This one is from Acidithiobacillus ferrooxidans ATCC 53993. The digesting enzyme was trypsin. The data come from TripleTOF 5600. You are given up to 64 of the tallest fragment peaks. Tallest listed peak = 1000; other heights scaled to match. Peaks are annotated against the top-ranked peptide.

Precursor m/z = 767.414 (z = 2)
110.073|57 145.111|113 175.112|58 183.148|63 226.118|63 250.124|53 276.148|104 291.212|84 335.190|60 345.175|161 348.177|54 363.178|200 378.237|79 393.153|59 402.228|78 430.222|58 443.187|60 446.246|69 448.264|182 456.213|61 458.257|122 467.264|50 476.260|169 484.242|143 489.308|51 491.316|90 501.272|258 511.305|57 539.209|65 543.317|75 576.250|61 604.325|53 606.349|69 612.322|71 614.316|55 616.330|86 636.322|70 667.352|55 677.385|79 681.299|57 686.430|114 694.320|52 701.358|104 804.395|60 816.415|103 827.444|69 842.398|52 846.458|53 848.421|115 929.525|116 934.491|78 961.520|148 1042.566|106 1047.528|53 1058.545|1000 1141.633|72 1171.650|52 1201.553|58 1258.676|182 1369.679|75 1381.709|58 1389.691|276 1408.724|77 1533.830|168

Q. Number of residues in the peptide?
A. It has 12 residues.

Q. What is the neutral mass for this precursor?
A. 1532.813 Da, from (m/z − 1.00728) × 2.

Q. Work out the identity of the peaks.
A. [(501.27, "y4"), (701.36, "y6 +AE"), (848.42, "y7 +F"), (961.52, "y8 +I"), (1058.55, "y9 +P"), (1171.65, "y10 +I"), (276.15, "b1 +[iTRAQ4plex]-M"), (363.18, "b2 +S"), (476.26, "b3 +I"), (1258.68, "b10"), (484.24, "y4-NH3"), (612.32, "y5-H2O"), (345.18, "b2-H2O"), (458.26, "b3-H2O"), (335.19, "a2"), (448.26, "a3"), (226.12, "internal-PQ")]

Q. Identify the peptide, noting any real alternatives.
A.
* [iTRAQ4plex]-MSIPIFAEPQTR [confident, 99%]